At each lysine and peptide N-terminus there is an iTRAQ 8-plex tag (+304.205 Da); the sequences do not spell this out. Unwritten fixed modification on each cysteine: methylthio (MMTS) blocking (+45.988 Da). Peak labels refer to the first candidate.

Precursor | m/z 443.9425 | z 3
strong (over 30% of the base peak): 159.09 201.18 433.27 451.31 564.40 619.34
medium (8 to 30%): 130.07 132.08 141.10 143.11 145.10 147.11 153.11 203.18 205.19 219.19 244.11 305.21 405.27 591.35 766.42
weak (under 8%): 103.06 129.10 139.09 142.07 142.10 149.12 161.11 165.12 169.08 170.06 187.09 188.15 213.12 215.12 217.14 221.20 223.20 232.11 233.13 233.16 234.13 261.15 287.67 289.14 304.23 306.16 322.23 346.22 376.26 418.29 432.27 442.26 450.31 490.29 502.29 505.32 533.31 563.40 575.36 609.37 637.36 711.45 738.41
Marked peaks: {"451.31": "y1", "564.40": "y2", "711.45": "y3", "433.27": "b2", "766.42": "b5", "502.29": "b3-H2O", "405.27": "a2", "305.21": "cleaved tag"}
Likeliest peptide: GASVM[+15.9949]IK (highly likely, 85%); something else (less likely, 15%)
Modifications: oxidation on M5
Formula: C44[13C]14H104N14[15N]2O16S
Theoretical neutral mass: 1328.7947 Da
Share of listed intensity explained: 33%
Cleavages seen: 4 of 6
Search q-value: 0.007
Protein's organism: Homo sapiens
Neutral mass: 1328.806 Da
Residues whose order the peaks leave open: G1-A2, S3-V4

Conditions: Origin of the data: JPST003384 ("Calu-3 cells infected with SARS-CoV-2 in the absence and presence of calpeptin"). Organism(s): Homo sapiens. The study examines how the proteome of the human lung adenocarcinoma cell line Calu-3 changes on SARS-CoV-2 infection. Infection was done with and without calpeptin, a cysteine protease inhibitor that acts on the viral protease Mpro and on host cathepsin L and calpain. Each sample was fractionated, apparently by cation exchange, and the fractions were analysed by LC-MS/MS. Sample details: strain: Calu-3; material: cells. Proteins were digested with trypsin. Measured on TripleTOF 5600.